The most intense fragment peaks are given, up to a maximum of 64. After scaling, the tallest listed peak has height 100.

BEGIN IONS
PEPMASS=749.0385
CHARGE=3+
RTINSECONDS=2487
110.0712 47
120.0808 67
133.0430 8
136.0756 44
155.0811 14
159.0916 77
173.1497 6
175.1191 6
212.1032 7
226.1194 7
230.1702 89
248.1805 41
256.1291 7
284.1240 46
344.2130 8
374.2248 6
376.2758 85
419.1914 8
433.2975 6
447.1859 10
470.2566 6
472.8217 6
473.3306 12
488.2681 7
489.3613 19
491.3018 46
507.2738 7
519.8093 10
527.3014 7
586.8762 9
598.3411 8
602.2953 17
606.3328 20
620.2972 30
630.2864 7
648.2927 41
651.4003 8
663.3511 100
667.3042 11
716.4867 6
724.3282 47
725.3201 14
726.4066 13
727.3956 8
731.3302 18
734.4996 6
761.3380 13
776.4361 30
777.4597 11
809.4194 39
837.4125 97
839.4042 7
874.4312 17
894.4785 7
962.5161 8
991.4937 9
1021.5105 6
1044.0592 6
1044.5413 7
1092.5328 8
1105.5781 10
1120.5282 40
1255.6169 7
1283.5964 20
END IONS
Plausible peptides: {"[+229.1629]-NYC[+57.0215]GLPGEYWLGN[+0.9840]DK[+229.1629]": "firm, 99%"}
Intensity explained: 61% | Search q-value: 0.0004
Peaks accounted for:
m/z 376.2758: y_1
m/z 491.3018: y_2
m/z 606.3328: y_3
m/z 663.3511: y_4
m/z 776.4361: y_5
m/z 962.5161: y_6
m/z 344.2130: b_1
m/z 507.2738: b_2
m/z 667.3042: b_3
m/z 724.3282: b_4
m/z 837.4125: b_5
m/z 991.4937: b_7
m/z 1120.5282: b_8
m/z 1283.5964: b_9
m/z 809.4194: a_5
m/z 1092.5328: a_8
m/z 155.0811: PG internal
m/z 284.1240: PGE internal
m/z 447.1859: PGEY internal
m/z 133.0430: Imm-C(cam)
m/z 136.0756: Imm-Y
m/z 159.0916: Imm-W
m/z 230.1702: intact tag

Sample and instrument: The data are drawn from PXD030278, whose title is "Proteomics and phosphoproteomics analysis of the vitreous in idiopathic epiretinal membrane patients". The sample derives from Homo sapiens. Recorded for this sample: material: vitreous humor. Protease used: trypsin. Note that the data were acquired on Orbitrap Exploris 480 with HCD fragmentation.